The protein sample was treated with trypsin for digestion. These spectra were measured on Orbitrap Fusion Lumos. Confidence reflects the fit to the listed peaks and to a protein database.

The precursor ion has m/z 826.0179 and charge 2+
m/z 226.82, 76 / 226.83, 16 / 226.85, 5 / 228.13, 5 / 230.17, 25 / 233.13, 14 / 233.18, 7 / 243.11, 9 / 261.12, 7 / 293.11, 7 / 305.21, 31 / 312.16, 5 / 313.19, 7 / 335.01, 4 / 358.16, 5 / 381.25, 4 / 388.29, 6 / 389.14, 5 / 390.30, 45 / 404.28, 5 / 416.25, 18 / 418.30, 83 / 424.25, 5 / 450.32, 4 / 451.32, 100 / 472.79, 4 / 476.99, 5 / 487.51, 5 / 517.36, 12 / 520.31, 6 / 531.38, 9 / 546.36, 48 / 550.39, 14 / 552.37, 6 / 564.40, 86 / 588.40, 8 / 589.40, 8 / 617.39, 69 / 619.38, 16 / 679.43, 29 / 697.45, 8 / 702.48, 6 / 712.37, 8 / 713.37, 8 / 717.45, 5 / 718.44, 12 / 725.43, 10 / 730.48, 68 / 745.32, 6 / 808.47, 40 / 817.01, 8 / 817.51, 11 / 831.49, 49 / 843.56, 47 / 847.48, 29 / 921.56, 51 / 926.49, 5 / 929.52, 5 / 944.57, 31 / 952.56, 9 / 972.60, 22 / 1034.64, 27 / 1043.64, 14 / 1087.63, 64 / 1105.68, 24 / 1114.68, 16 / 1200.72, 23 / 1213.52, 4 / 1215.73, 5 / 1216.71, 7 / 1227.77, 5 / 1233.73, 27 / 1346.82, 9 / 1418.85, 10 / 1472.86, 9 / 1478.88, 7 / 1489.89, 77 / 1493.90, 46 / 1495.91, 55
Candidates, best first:
1. (+304.21)-IQAIIEDIK(+304.21) (prob. 0.99)
Chemical formula: C63[13C]14H133N13[15N]4O21
Explained intensity: 56%
Bond coverage: 8 of 8
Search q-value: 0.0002
Precursor neutral mass: 1650.021 Da
Order not fixed by the main ion series: none
Assigned peaks:
451.32 → y1
564.40 → y2
679.43 → y3
808.47 → y4
921.56 → y5
1034.64 → y6
1105.68 → y7
1233.73 → y8
418.30 → b1
546.36 → b2
617.39 → b3
730.48 → b4
843.56 → b5
972.60 → b6
1087.63 → b7
1200.72 → b8
1215.73 → y8-H2O
1216.71 → y8-NH3
390.30 → a1
589.40 → a3
702.48 → a4
817.01 → parent-H2O^2
817.51 → parent-NH3^2
313.19 → int. QAI
358.16 → int. IED
305.21 → whole tag